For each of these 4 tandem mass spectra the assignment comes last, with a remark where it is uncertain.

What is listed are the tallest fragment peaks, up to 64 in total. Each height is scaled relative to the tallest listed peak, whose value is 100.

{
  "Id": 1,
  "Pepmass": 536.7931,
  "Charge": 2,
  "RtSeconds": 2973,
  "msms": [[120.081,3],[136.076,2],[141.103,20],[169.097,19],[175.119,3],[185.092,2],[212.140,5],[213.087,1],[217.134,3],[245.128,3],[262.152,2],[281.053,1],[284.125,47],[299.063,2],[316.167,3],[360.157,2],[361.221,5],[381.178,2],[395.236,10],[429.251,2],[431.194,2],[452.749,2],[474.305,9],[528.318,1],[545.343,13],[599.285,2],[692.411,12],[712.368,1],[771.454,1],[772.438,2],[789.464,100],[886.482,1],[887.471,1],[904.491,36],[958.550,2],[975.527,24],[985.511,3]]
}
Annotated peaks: 175.119 [y1 +R], 262.152 [y2 +S], 361.221 [y3 +V], 474.305 [y4 +I], 545.343 [y5 +A], 692.411 [y6 +F], 789.464 [y7 +P], 395.236 [y7^2], 904.491 [y8 +D], 452.749 [y8^2], 975.527 [y9 +A], 169.097 [b2 +PA], 284.125 [b3 +D], 381.178 [b4 +P], 599.285 [b6 +FA], 712.368 [b7 +I], 245.128 [y2-17], 528.318 [y5-17], 771.454 [y7-18], 772.438 [y7-17], 886.482 [y8-18], 887.471 [y8-17], 141.103 [a2], 185.092 [internal DP-28], 213.087 [internal DP], 316.167 [internal PFA], 360.157 [internal DPF], 429.251 [internal PFAI], 431.194 [internal ADPF], 120.081 [imm. F]
Assignment: PADPFAIVSR (99%)
Taxon: Homo sapiens; Residues the ladder does not order: none

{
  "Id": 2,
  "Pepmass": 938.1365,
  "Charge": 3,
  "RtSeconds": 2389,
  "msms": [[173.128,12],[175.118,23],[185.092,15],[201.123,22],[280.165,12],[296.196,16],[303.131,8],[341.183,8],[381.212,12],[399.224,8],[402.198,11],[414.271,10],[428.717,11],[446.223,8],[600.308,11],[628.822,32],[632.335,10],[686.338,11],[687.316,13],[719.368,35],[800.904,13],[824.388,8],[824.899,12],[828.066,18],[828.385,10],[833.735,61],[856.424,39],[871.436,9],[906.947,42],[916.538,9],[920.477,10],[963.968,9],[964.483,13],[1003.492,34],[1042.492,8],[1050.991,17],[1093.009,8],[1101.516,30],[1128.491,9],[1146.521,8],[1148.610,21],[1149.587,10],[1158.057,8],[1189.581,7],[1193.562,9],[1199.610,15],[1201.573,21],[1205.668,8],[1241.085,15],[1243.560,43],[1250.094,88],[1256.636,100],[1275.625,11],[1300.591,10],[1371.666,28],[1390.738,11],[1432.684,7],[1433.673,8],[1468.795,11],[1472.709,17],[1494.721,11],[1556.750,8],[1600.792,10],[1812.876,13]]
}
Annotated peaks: 175.118 [y1 +R], 632.335 [y5], 719.368 [y6 +S], 856.424 [y7 +H], 428.717 [y7^2], 1003.492 [y8 +F], 1199.610 [y10 +PV], 600.308 [y10^2], 1256.636 [y11 +G], 628.822 [y11^2], 1371.666 [y12 +D], 686.338 [y12^2], 1472.709 [y13 +T], 1600.792 [y14 +K], 800.904 [y14^2], 1812.876 [y16 +PD], 906.947 [y16^2], 963.968 [y17^2 +N], 1050.991 [y18^2 +C[Propionamide]], 1101.516 [y19^2 +T], 1158.057 [y20^2 +L], 1201.573 [y21^2 +S], 1250.094 [y22^2 +P], 833.735 [y22^3], 201.123 [b2 +LS], 1556.750 [b14], 1093.009 [y19-17^2], 1241.085 [y22-18^2], 296.196 [b3-18], 1189.581 [b22-18^2], 173.128 [a2], 185.092 [internal PS], 303.131 [internal SNT], 341.183 [internal PDK], 399.224 [internal PSLT], 402.198 [internal KTDG], 687.316 [internal PSLTC[Propionamide]N]
Assignment: LSIPSLTC[Propionamide]NPDKTDGPVFHSNTLER (90%)
Taxon: Homo sapiens; Residues the ladder does not order: L1-S2, P10-D11, P16-V17, N21-E24

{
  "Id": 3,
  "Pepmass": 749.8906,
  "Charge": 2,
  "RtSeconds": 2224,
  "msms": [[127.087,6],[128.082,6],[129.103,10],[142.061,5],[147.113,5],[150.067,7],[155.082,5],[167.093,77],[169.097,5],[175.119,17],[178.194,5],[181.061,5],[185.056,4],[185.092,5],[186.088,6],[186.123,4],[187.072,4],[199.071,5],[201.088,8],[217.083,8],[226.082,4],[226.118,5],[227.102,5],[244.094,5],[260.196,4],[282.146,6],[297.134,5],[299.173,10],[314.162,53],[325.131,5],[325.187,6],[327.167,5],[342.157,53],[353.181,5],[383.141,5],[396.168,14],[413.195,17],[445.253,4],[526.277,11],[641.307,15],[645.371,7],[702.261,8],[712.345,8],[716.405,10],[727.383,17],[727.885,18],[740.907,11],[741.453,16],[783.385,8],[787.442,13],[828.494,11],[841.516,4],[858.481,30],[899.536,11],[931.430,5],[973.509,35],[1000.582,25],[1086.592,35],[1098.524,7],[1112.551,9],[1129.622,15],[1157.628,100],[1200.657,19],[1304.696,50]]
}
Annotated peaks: 175.119 [y1 +R], 445.253 [y4 +AAQ], 645.371 [y6 +TV], 716.405 [y7 +A], 787.442 [y8 +A], 858.481 [y9 +A], 973.509 [y10 +D], 1086.592 [y11 +L], 1157.628 [y12 +A], 1304.696 [y13 +F], 342.157 [b2 +H[Carbamidomethyl]F], 413.195 [b3 +A], 526.277 [b4 +L], 641.307 [b5 +D], 712.345 [b6 +A], 783.385 [b7 +A], 167.093 [a1], 314.162 [a2], 187.072 [internal DA]
Assignment: H[Carbamidomethyl]FALDAAATVAAQR (70%); alternatively [Carbamidomethyl]-HFALDAAATVAAQR (15%)
Taxon: Homo sapiens

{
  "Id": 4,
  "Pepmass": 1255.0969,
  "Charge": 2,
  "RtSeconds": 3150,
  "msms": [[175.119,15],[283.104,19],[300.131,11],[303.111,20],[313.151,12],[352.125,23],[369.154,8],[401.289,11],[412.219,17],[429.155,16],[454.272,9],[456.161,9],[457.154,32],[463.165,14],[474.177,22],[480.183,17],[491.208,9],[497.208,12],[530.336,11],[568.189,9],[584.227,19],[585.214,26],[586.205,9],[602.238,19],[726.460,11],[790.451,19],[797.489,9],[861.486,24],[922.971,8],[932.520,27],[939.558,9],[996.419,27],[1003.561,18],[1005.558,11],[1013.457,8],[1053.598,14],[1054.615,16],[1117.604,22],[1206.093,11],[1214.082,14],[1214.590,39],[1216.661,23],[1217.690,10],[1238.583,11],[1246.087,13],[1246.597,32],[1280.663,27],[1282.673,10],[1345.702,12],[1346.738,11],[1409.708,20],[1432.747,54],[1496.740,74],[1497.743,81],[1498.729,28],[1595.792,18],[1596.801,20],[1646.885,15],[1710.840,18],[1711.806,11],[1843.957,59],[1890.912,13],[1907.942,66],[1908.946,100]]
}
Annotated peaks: 175.119 [y1 +R], 401.289 [y3 +LL], 530.336 [y4 +E], 790.451 [y6 +LM[Oxidation]], 861.486 [y7 +A], 932.520 [y8 +A], 1003.561 [y9 +A], 1117.604 [y10 +N], 1280.663 [y11 +Y], 1409.708 [y12 +E], 1496.740 [y13 +S], 1595.792 [y14 +V], 1907.942 [y17 +PTN], 300.131 [b3 +QGN], 474.177 [b4 +C[Propionamide]], 602.238 [b5 +Q], 1013.457 [b9], 797.489 [y7-64], 939.558 [y9-64], 1053.598 [y10-64], 1216.661 [y11-64], 1432.747 [y13-64], 1843.957 [y17-64], 1890.912 [y17-17], 283.104 [b3-17], 456.161 [b4-18], 457.154 [b4-17], 584.227 [b5-18], 585.214 [b5-17], 996.419 [b9-17], 1246.087 [prec-18^2], 1246.597 [prec-17^2], 303.111 [internal C[Propionamide]Q], 313.151 [internal PTN], 412.219 [internal PTNV], 1497.743 [y13 isotope], 1596.801 [y14 isotope], 1908.946 [y17 isotope]
Assignment: QGNC[Propionamide]QPTNVSEYNAAALM[Oxidation]ELLR (90%)
Taxon: Homo sapiens; Residues the ladder does not order: Q1-N3, P6-N8, L17-M18

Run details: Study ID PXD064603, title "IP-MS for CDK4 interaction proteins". Organism(s): Homo sapiens. Proteins were subjected to digestion with trypsin. For these measurements the instrument was Orbitrap Fusion Lumos and fragmentation was done by HCD.